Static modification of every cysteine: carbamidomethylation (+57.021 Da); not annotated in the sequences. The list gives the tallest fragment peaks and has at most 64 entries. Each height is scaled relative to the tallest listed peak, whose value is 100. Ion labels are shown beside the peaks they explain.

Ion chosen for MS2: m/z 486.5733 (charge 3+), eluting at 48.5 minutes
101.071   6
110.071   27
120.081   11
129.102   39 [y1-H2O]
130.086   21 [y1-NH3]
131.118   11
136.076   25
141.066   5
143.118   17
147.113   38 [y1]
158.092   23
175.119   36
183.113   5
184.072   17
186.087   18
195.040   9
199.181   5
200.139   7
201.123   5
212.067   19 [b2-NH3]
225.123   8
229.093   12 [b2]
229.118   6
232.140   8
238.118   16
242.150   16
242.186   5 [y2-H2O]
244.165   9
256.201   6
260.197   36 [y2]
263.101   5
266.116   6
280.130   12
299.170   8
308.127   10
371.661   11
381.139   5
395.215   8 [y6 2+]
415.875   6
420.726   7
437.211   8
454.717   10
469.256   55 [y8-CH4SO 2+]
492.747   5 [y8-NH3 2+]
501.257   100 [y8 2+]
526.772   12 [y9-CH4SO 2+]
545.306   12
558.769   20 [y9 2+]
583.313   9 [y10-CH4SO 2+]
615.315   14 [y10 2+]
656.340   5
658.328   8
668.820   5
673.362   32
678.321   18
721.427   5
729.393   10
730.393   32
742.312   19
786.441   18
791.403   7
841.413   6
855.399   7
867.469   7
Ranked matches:
1. NNLDPDRM[+15.9949]PEIK, almost certain, 99%
PTMs: oxidation on M8 | Formula: C60H100N18O22S | Protein match: Ecto-ADP-ribosyltransferase 3 (Art3, Q8R2G4) | Taxon: Mus musculus | Measured neutral mass: 1456.698 Da

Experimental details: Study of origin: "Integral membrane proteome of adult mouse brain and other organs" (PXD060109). Sample organism: Mus musculus. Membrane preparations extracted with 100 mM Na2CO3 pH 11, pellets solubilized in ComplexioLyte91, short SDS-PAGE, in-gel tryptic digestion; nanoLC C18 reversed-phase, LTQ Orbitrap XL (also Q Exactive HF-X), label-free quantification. Conditions of this sample: genotype: wild type; material: bladder; extract: integral membrane fraction (carbonate-extracted); time: adult. The proteins underwent trypsin digestion.